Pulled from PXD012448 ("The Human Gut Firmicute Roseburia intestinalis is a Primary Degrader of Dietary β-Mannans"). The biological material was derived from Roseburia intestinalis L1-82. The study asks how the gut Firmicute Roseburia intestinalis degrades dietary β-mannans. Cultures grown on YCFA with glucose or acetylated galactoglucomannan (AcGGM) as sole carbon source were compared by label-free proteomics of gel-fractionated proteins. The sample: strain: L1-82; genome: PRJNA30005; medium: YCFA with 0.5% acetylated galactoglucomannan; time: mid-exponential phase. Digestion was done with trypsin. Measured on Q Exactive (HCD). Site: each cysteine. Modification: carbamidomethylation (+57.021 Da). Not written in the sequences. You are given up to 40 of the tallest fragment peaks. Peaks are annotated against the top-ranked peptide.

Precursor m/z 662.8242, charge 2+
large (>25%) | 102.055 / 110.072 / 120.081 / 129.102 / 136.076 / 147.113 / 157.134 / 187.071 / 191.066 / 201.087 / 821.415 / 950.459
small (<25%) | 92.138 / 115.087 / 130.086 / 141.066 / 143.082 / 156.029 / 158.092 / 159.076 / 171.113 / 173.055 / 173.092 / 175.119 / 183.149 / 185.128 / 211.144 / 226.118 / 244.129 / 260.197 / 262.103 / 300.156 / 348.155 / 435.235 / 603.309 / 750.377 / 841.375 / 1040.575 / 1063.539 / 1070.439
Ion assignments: immonium E at 102.055 | immonium F at 120.081 | y2-H2O at 173.055 | y2 at 191.066 | y3 at 262.103 | b3-NH3 at 300.156 | internal FAE at 348.155 | b6 at 603.309 | b7 at 750.377 | b8 at 821.415 | b9 at 950.459 | b10 at 1063.539
Rank 1: KSTNTAFAELADG
Reliability: 99%
PTMs: none
Elemental formula: C56H89N15O22
Cleavages seen: 6 of 12
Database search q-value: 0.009
Source protein: Uncharacterized protein (RIL182_01434, C7GGY8)
Protein positions: 114-126
Organism: Roseburia intestinalis
Order not shown by the fragments: K1-A6, D12-G13